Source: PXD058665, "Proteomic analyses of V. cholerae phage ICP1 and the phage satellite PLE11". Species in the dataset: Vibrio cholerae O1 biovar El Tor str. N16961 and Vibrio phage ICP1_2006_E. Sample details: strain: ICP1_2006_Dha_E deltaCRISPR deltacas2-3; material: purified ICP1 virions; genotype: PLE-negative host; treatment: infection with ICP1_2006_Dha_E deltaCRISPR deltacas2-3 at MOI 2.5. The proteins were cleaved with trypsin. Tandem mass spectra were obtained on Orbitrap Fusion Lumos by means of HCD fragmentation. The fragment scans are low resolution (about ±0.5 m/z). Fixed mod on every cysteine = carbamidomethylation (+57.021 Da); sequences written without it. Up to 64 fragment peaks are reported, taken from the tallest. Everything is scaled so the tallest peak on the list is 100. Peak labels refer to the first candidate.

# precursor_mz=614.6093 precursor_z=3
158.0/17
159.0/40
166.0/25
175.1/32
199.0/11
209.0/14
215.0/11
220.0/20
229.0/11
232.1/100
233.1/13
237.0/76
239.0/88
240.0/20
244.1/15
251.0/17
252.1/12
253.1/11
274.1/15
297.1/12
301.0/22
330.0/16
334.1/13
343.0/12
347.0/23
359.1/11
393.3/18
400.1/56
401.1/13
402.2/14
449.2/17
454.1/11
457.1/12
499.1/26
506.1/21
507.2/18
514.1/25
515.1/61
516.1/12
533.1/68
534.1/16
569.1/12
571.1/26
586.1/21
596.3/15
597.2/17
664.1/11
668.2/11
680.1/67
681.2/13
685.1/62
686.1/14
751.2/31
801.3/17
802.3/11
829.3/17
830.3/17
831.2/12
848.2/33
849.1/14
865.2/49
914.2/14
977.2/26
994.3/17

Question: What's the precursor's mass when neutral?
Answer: 1840.806 Da, the result of (m/z minus 1.00728) times 3.

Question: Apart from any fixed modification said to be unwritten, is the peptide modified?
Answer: Nope.

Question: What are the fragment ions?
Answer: 175.1 y1 +R, 232.1 y2 +G, 347.0 y3 +D, 533.1 y4 +W, 680.1 y5 +F, 751.2 y6 +A, 865.2 y7 +N, 994.3 y8 +E, 237.0 b2 +VH, 400.1 b3 +Y, 457.1 b4 +G, 229.0 b4 2+, 571.1 b5 +N, 685.1 b6 +N, 343.0 b6 2+, 848.2 b7 +Y, 977.2 b8 +E, 330.0 y3-NH3, 515.1 y4-H2O, 668.2 b6-NH3, 209.0 a2, 159.0 W immonium, 401.1 b3 13C, 516.1 y4-H2O 13C, 534.1 y4 13C, 681.2 y5 13C, 686.1 b6 13C, 849.1 b7 13C

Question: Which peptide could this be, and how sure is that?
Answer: VHYGNNYENAFWDGR - 0.99

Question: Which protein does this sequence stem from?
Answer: Hemagglutinin/proteinase (hap, P24153, Vibrio cholerae), residues 307 to 321.

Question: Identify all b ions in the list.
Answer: b2, b3, b4, b5, b6, b7 and b8.

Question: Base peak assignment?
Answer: m/z 232.1 corresponds to y2, i.e. the last 2 residues (GR), charge 1+.

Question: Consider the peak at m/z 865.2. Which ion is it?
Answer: The peak at m/z 865.2 is y7: the last 7 residues (NAFWDGR), charge 1+.